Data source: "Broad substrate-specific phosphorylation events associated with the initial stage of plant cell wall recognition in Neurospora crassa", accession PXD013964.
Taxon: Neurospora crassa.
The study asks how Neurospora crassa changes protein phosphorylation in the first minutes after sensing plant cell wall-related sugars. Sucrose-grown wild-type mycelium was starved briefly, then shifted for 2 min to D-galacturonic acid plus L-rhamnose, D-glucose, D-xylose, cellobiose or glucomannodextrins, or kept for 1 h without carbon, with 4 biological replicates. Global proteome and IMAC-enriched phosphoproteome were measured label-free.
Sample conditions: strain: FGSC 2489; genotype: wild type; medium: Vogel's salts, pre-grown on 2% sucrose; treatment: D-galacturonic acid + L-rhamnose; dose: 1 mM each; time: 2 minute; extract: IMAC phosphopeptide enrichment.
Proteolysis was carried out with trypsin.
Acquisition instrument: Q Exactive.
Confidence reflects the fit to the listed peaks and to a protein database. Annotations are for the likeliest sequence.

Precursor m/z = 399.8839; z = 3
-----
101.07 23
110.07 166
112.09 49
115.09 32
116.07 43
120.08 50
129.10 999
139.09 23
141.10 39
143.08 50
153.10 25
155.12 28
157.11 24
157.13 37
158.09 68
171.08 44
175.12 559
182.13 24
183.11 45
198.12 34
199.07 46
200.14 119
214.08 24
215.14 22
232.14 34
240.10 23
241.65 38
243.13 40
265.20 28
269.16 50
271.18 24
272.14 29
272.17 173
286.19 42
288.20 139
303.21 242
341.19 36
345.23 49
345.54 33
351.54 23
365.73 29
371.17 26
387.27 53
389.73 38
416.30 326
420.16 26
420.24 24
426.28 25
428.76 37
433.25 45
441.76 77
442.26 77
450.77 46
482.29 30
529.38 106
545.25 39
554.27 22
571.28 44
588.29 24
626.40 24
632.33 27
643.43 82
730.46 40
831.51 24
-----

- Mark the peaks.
  y1+ 175.12, y2+ 303.21, y3+ 416.30, y4+ 529.38, y4++ 265.20, y5+ 643.43, y6+ 730.46, y6++ 365.73, y7+ 831.51, b2+ 200.14, y1-H2O+ 157.11, y1-NH3+ 158.09, y2-NH3+ 286.19, y5-NH3+ 626.40, y8-H3PO4++ 450.77, b2-H2O+ 182.13, b2-NH3+ 183.11, b3-H3PO4+ 269.16, b6-H3PO4+ 571.28, imm R-NH3 112.09

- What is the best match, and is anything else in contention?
  AKS[+79.9663]TSNLLKR [95%]